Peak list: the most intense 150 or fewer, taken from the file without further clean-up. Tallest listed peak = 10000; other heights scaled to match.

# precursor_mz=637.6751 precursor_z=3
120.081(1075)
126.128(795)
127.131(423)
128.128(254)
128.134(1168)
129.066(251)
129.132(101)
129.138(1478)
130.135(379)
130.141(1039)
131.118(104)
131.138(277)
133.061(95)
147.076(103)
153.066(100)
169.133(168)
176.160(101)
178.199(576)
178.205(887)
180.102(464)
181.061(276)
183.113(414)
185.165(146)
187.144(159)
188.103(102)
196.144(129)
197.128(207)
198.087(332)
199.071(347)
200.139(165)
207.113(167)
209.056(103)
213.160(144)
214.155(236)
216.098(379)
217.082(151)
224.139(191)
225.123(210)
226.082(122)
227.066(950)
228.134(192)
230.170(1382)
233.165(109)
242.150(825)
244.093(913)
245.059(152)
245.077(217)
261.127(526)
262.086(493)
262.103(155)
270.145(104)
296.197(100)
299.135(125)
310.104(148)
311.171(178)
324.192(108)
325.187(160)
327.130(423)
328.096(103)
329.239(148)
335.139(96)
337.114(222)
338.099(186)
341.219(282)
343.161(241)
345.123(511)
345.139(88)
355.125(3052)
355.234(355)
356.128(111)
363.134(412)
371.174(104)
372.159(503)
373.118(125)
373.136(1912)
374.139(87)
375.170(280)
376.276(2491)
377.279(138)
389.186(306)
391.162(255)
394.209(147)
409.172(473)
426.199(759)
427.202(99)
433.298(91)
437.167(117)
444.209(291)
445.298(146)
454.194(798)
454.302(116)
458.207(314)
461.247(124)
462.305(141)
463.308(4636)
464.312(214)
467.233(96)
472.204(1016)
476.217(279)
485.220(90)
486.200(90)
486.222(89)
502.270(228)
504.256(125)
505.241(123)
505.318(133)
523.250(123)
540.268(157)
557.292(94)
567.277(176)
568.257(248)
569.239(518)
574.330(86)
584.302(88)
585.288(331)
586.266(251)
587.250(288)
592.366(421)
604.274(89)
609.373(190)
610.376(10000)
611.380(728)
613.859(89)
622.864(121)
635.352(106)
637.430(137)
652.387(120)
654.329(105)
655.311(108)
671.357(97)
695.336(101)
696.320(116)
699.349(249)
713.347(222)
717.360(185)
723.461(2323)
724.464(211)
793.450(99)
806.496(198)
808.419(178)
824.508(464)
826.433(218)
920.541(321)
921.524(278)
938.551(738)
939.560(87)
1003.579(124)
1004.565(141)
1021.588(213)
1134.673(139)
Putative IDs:
  EDQVIQLM[Oxidation]NTIFSK[TMT6plex], 0.99
Monoisotopic mass: 1910.0022 Da; Cleavages seen: 12 of 13; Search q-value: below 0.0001; Source protein: Dolichyl-diphosphooligosaccharide--protein glycosyltransferase subunit 2 (Rpn2, Q9DBG6); Measured neutral mass: 1910.003 Da; Order not shown by the fragments: E1-D2
Fragment annotation: 610.376: y3, 463.308: y2, 355.125: b3-H2O, 376.276: y1, 723.461: y4, 373.136: b3, 129.138: reporter ion, 230.170: tag ion, 128.134: reporter ion, 120.081: imm F, 130.141: reporter ion, 472.204: b4, 227.066: b2-H2O, 244.093: internal DQ, 242.150: internal IQ, 454.194: b4-H2O, 126.128: reporter ion, 938.551: y6, 611.380: y3 isotope, 261.127: internal LM[Oxidation], 345.123: internal M[Oxidation]NT-H2O, 262.086: internal M[Oxidation]N, 824.508: y5, 127.131: reporter ion, 592.366: y3-H2O, 363.134: internal M[Oxidation]NT, 130.135: reporter ion, 216.098: internal NT, 355.234: internal IQL, 198.087: internal NT-H2O, 585.288: b5, 920.541: y6-H2O, 389.186: internal QLM[Oxidation], 444.209: a4, 341.219: internal QVI, 375.170: internal LM[Oxidation]N, 476.217: internal LM[Oxidation]NT, 921.524: y6-NH3, 131.138: reporter ion, 128.128: reporter ion, 568.257: b5-NH3, 343.161: internal DQV, 214.155: internal IQ-CO, 502.270: internal IQLM[Oxidation], 713.347: b6, 826.433: b7, 245.077: b2, 464.312: y2 isotope, 1021.588: y7-CH4SO, 724.464: y4 isotope, 806.496: y5-H2O, 228.134: internal QV, 808.419: b7-H2O, 567.277: b5-H2O, 200.139: internal QV-CO, 217.082: a2, 185.165: internal VI-CO, 445.298: y2-H2O, 213.160: internal VI, 1134.673: y8-CH4SO, 377.279: y1 isotope, 454.302: internal VIQL, 696.320: b6-NH3, 356.128: b3-H2O isotope, 188.103: internal NT-CO, 129.132: reporter ion, 695.336: b6-H2O, 557.292: a5, 345.139: a3, 374.139: b3 isotope, 939.560: y6 isotope

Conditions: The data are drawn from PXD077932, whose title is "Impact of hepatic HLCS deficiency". The sample originates from Mus musculus. Recorded for this sample: run type: fraction series; material: liver; genotype: Hlcs floxed; time: 24 h fasted; tmt mix: eGFP-injected control and iCre-injected Hlcs liver knockout; fraction: 3. Cleaved with trypsin. The peptide ions were fragmented by HCD; the mass spectrometer was Orbitrap Fusion Lumos.